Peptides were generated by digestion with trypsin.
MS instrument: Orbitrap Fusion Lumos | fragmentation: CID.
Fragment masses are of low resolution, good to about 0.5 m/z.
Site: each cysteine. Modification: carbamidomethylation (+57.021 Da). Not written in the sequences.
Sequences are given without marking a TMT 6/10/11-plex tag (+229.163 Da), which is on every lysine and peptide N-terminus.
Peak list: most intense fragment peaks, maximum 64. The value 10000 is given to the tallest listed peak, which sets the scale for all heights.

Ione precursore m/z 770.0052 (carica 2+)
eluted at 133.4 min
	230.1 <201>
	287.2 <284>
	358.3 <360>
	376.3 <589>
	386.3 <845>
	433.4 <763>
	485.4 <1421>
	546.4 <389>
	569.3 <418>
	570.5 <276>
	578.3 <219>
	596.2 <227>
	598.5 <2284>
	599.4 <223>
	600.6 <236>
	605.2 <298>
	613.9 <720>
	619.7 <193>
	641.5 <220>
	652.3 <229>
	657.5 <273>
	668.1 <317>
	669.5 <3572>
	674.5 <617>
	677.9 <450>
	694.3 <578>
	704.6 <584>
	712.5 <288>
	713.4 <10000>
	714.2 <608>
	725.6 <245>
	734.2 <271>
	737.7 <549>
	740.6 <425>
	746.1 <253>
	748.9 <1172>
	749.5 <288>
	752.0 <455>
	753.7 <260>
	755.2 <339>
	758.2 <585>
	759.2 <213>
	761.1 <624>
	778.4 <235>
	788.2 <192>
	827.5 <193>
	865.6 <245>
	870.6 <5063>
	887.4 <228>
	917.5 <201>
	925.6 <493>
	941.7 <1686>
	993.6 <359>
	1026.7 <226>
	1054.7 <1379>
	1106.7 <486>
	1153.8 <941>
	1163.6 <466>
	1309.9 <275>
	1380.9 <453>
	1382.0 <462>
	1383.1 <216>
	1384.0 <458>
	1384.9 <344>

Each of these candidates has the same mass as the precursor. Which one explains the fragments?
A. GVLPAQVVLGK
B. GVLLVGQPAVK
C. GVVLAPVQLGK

Best fit: C
How many b and y ions match? 10 for A, 7 for B and 17 for C.

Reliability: 99%
Ion assignments:
- y1, 376.3
- y2, 433.4
- y3, 546.4
- y4, 674.5
- y6, 870.6
- y7, 941.7
- y8, 1054.7
- y9, 1153.8
- b1, 287.2
- b2, 386.3
- b3, 485.4
- b4, 598.5
- b5, 669.5
- b7, 865.6
- b8, 993.6
- b9, 1106.7
- y4-17, 657.5
- a5, 641.5
- parent-18^2+, 761.1
- b4 13C, 599.4